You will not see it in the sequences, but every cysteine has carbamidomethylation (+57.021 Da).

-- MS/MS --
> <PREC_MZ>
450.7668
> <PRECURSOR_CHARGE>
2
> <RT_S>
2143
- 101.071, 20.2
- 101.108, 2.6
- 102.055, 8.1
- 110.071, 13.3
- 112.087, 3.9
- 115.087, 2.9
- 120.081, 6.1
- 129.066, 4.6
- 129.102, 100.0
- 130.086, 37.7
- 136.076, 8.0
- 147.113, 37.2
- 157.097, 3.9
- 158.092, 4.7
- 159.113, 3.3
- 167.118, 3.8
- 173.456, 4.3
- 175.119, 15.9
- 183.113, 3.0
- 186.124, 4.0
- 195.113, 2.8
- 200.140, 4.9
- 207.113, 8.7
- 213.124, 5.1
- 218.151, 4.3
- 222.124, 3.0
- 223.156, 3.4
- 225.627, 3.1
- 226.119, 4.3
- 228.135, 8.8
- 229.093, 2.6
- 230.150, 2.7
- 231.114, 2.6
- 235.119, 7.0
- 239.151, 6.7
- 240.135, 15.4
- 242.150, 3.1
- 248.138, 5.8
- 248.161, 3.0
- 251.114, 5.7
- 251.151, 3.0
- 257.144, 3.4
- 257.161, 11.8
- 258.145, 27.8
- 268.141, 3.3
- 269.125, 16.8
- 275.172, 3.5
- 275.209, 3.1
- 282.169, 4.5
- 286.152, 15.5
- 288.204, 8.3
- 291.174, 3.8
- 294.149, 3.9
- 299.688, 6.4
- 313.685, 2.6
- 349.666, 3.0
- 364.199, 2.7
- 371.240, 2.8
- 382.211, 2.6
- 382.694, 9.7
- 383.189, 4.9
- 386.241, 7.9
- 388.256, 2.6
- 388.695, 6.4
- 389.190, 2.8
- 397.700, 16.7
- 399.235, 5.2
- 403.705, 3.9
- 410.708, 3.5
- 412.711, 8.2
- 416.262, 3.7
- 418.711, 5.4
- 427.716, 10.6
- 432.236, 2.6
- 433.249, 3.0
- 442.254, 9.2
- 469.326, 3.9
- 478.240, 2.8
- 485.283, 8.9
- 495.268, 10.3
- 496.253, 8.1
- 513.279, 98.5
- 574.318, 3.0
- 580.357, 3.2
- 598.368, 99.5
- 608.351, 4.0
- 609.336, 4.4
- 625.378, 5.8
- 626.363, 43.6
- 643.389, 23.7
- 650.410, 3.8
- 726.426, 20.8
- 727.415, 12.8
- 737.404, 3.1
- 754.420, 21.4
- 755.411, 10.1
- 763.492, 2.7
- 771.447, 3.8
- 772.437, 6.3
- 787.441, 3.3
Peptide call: ERINLQK [0.99]
Modified residues: none; Chemical formula: C38H69N13O12; Calculated monoisotopic mass: 899.5189 Da; Precursor error: +0.2 ppm; From protein: Efflux transporter, RND family, MFP subunit (HMPREF0397_1343, D5RDQ8); Stretches of unproven order: E1-R2
Peak annotations: Q immonium at 101.071; K immonium at 101.108; a1 at 102.055; R-NH3 immonium at 112.087; y1-H2O at 129.102; y1-NH3 at 130.086; y1 at 147.113; internal IN-CO at 200.140; internal IN at 228.135; internal LQ at 242.150; b4-H2O 2+ at 248.138; b4 2+ at 257.144; y2-H2O at 257.161; y2-NH3 at 258.145; b2-H2O at 268.141; b2-NH3 at 269.125; y2 at 275.172; b2 at 286.152; b5 2+ at 313.685; a3 at 371.240; b3-NH3 at 382.211; y3 at 388.256; b3 at 399.235; prec-NH3 2+ at 442.254; a4 at 485.283; b4-H2O at 495.268; b4-NH3 at 496.253; b4 at 513.279; a5 at 598.368; b5-H2O at 608.351; b5-NH3 at 609.336; b5 at 626.363; a6 at 726.426; b6 at 754.420

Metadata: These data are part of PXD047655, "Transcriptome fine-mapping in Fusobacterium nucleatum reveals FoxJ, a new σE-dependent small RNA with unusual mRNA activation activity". The sample material stems from Fusobacterium nucleatum subsp. nucleatum ATCC 23726. Sample conditions: strain: ATCC 23726; material: cells; genome: NZ_CP028109.1. The proteins underwent trypsin digestion. Precursors were fragmented using HCD; instrument: Orbitrap Fusion.